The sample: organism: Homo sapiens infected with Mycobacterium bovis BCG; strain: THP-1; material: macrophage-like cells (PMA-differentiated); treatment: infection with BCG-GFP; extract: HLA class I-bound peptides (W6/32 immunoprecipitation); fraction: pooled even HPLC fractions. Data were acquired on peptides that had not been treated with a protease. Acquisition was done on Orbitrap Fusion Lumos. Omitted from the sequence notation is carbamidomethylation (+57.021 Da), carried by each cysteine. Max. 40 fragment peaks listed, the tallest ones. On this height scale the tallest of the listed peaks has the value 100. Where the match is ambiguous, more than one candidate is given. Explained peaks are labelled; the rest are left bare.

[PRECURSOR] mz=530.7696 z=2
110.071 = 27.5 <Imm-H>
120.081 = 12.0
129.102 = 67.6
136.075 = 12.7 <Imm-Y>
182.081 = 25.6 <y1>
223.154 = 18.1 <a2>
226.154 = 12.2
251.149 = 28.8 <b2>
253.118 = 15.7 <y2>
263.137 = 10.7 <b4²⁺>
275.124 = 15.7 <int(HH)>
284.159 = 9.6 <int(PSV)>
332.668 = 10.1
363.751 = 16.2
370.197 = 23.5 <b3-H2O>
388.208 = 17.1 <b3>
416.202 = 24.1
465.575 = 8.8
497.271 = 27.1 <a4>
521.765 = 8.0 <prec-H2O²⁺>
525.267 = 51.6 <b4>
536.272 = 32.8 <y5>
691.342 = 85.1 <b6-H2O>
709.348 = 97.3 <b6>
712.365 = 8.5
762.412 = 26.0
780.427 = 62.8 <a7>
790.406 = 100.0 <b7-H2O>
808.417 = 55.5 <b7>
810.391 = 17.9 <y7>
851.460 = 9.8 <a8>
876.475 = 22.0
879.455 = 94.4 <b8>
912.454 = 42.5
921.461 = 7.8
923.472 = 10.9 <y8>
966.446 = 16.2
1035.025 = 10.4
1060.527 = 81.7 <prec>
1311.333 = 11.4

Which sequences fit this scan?
HLHHPSVAY (prob. 0.99)

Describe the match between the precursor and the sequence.
Expected m/z 530.7698; deviation -0.3 ppm.

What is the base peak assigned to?
Ion: b7-H2O. m/z: 790.406. Corresponds to the first 7 residues (HLHHPSV), charge 1+ after loss of water.